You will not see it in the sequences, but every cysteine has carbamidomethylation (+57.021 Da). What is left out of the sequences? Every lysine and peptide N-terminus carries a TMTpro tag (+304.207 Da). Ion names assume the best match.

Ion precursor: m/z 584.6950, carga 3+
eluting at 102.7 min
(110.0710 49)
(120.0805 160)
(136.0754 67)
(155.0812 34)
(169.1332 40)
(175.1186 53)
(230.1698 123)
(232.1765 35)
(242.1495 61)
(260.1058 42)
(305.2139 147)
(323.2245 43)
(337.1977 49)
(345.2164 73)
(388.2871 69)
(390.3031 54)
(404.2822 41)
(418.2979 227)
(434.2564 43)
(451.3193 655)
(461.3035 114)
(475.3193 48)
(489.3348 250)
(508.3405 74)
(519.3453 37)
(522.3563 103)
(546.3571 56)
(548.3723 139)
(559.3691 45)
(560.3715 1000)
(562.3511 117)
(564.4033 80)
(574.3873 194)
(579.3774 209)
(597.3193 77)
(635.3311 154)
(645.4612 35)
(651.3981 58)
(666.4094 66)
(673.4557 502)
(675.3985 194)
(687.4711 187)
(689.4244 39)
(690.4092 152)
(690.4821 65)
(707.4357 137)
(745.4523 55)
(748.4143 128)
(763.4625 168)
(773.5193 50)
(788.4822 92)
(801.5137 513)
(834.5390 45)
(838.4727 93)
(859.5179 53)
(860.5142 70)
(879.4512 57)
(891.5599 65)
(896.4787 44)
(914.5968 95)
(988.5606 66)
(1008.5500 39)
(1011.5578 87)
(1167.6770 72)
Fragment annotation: 242.1495 -> int LQ; 260.1058 -> int MQ; 305.2139 -> tag ion; 390.3031 -> a1; 418.2979 -> b1; 451.3193 -> y1; 489.3348 -> b2; 560.3715 -> b3; 562.3511 -> y2-NH3; 579.3774 -> y2; 645.4612 -> a4; 673.4557 -> b4; 689.4244 -> y3-H2O; 690.4092 -> y3-NH3; 707.4357 -> y3; 773.5193 -> a5; 801.5137 -> b5; 838.4727 -> y4; 914.5968 -> b6
Matches:
1) LAALQLMQQK, 99%
Chemical formula: C66[13C]14H140N16[15N]4O20S
Precursor error: +0.4 ppm
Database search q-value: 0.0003
Species: Mus musculus
Likely interfering peptide: GVLLFGPPGTGK, charge 3, m/z 584.36; its peaks: 461.3035 -> b2; 508.3405 -> y2; 574.3873 -> b3; 666.4094 -> y4; 687.4711 -> b4; 763.4625 -> y5; 834.5390 -> b5; 860.5142 -> y6; 891.5599 -> b6

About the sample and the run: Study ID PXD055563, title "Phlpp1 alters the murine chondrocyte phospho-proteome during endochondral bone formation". The sample was sourced from Mus musculus. Sample conditions: material: chondrocytes; extract: total protein (unenriched); fraction: 02. Digestion: trypsin. For these measurements the instrument was Orbitrap Fusion Lumos.